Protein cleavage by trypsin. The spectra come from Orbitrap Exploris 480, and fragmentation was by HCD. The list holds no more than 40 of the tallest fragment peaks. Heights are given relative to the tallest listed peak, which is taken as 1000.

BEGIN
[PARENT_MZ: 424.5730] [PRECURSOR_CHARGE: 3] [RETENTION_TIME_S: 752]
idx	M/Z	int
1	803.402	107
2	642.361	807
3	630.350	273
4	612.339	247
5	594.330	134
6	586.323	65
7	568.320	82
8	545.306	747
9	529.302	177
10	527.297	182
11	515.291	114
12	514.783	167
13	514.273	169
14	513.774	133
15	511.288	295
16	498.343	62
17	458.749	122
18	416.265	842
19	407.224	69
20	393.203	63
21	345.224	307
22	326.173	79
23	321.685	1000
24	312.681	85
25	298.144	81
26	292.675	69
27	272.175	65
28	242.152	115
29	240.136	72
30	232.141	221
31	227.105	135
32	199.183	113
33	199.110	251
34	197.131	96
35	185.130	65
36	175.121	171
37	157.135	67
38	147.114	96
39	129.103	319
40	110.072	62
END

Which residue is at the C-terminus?
R, that is, arginine.

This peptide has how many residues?
Number of residues: 12.

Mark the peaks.
| m/z | ion |
|---|---|
| 175.12 | y1 |
| 232.14 | y2 |
| 345.22 | y3 |
| 416.27 | y4 |
| 545.31 | y5 |
| 642.36 | y6 |
| 321.69 | y6^2 |
| 529.30 | b5 |
| 630.35 | b6 |
| 527.30 | y5-H2O |
| 312.68 | y6-H2O^2 |
| 240.14 | b2-H2O |
| 511.29 | b5-H2O |
| 612.34 | b6-H2O |
| 157.14 | int. AL-CO |
| 185.13 | int. AL |
| 199.11 | int. TP |
| 227.11 | int. PE |
| 242.15 | int. ALG |
| 298.14 | int. PEA |

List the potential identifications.
KELGTTPEALGR (prob. 0.99)

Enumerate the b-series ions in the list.
b5 and b6.

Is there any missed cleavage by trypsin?
1 skipped, after K1.

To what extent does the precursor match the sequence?
From the calculated m/z, 424.5700, an error of +7.1 ppm follows.